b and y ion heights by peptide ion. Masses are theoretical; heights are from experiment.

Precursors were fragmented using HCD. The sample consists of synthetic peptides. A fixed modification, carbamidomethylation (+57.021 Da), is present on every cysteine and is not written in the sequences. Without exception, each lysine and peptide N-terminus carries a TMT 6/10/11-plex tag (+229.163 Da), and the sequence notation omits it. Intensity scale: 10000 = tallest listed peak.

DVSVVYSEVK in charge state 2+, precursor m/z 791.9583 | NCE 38
```text
pk 345.1971 10000 "b1"
pk 376.2757 7100 "y1"
pk 444.2656 3601 "b2"
pk 475.3441 3601 "y2"
pk 531.2976 6201 "b3"
pk 604.3867 1100 "y3"
pk 630.3660 5200 "b4"
pk 691.4188 2500 "y4"
pk 729.4344 4199 "b5"
pk 854.4821 2700 "y5"
pk 892.4977 1400 "b6"
pk 953.5505 1600 "y6"
pk 979.5298 600 "b7"
pk 1052.6189 400 "y7"
pk 1108.5724 900 "b8"
pk 1139.6510 900 "y8"
pk 1207.6407 400 "b9"
pk 1238.7194 500 "y9"
```

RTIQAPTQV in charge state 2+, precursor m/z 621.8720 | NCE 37
```text
pk 118.0863 1200 "y1"
pk 246.1448 5200 "y2"
pk 347.1925 1700 "y3"
pk 364.7345 7500 "b4++"
pk 400.2530 9399 "b5++"
pk 444.2453 5298 "y4"
pk 448.7794 8999 "b6++"
pk 487.3190 900 "b2"
pk 499.3032 8999 "b7++"
pk 515.2824 1400 "y5"
pk 563.3325 10000 "b8++"
pk 600.4031 1700 "b3"
pk 728.4617 4500 "b4"
pk 799.4988 5601 "b5"
pk 896.5515 100 "b6"
pk 997.5992 1899 "b7"
pk 1125.6577 400 "b8"
```

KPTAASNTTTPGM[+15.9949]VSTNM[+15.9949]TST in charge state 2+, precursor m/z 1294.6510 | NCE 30
```text
pk 455.1806 300 "y4"
pk 569.2236 500 "y5"
pk 587.4281 5298 "b1"
pk 670.2712 400 "y6"
pk 716.4140 1000 "b10++"
pk 757.3033 1100 "y7"
pk 793.4511 500 "b12++"
pk 856.3717 600 "y8"
pk 856.5657 900 "b4"
pk 866.9688 1200 "b13++"
pk 916.5031 1801 "b14++"
pk 927.6028 1700 "b5"
pk 960.0190 1000 "b15++"
pk 1003.4071 300 "y9"
pk 1010.5429 500 "b16++"
pk 1014.6348 600 "b6"
pk 1067.5643 1700 "b17++"
pk 1141.0820 1500 "b18++"
pk 1157.4813 6802 "y11"
pk 1191.6060 1400 "b19++"
pk 1229.7255 1600 "b8"
pk 1235.1219 1300 "b20++"
pk 1258.5289 1100 "y12"
pk 1330.7731 3101 "b9"
pk 1431.8208 10000 "b10"
pk 1732.9304 600 "b13"
pk 1831.9988 600 "b14"
```

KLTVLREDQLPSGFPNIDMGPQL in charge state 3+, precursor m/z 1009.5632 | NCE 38
```text
pk 132.1019 400 "y1"
pk 260.1605 1500 "y2"
pk 357.2133 7798 "y3"
pk 401.2836 200 "b3++"
pk 414.2347 2500 "y4"
pk 450.8178 200 "b4++"
pk 507.3598 300 "b5++"
pk 545.2752 600 "y5"
pk 585.4103 600 "b6++"
pk 587.4281 2400 "b1"
pk 649.9316 400 "b7++"
pk 660.3021 200 "y6"
pk 700.5121 800 "b2"
pk 707.4451 10000 "b8++"
pk 771.4744 5000 "b9++"
pk 801.5599 600 "b3"
pk 828.0164 2900 "b10++"
pk 876.5428 700 "b11++"
pk 900.6282 600 "b4"
pk 920.0588 1400 "b12++"
pk 948.5696 6201 "b13++"
pk 984.4819 400 "y9"
pk 1013.7123 300 "b5"
pk 1022.1038 5801 "b14++"
pk 1070.6301 500 "b15++"
pk 1127.6516 4099 "b16++"
pk 1184.1936 700 "b17++"
pk 1241.7072 6201 "b18++"
pk 1307.2274 500 "b19++"
pk 1335.7382 600 "b20++"
pk 1413.8829 1100 "b8"
pk 1541.9415 300 "b9"
pk 1655.0256 400 "b10"
```

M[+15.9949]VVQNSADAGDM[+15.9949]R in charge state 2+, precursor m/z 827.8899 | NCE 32
```text
pk 175.1190 1100 "y1"
pk 322.1544 10000 "y2"
pk 377.2056 1700 "b1"
pk 476.2740 1700 "b2"
pk 494.2028 300 "y4"
pk 565.2399 7598 "y5"
pk 575.3424 2000 "b3"
pk 680.2668 300 "y6"
pk 703.4010 1300 "b4"
pk 751.3040 500 "y7"
pk 817.4440 1100 "b5"
pk 838.3359 600 "y8"
pk 904.4760 700 "b6"
pk 952.3789 800 "y9"
pk 975.5131 900 "b7"
pk 1080.4375 1500 "y10"
pk 1090.5400 6001 "b8"
pk 1161.5771 800 "b9"
pk 1179.5059 1400 "y11"
pk 1218.5986 300 "b10"
pk 1278.5743 1500 "y12"
pk 1333.6255 6401 "b11"
```

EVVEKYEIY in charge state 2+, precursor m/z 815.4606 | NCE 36
```text
pk 182.0812 200 "y1"
pk 295.1652 200 "y2"
pk 359.2128 4299 "b1"
pk 458.2812 3301 "b2"
pk 522.3287 2200 "b5++"
pk 557.3496 2400 "b3"
pk 603.8604 1801 "b6++"
pk 668.3817 10000 "b7++"
pk 686.3922 3201 "b4"
pk 724.9237 2600 "b8++"
pk 944.5291 1300 "y5"
pk 1073.5717 1400 "y6"
pk 1172.6400 1400 "y7"
pk 1271.7085 1100 "y8"
pk 1335.7560 200 "b7"
```

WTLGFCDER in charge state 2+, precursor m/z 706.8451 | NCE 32
```text
pk 175.1190 2200 "y1"
pk 304.1616 10000 "y2"
pk 416.2495 1700 "b1"
pk 419.1885 200 "y3"
pk 517.2972 1200 "b2"
pk 579.2191 100 "y4"
pk 630.3813 1100 "b3"
pk 687.4027 1300 "b4"
pk 726.2875 200 "y5"
pk 783.3090 1000 "y6"
pk 834.4711 1200 "b5"
pk 896.3931 800 "y7"
pk 994.5018 500 "b6"
pk 997.4407 1801 "y8"
pk 1109.5287 5801 "b7"
pk 1238.5713 800 "b8"
```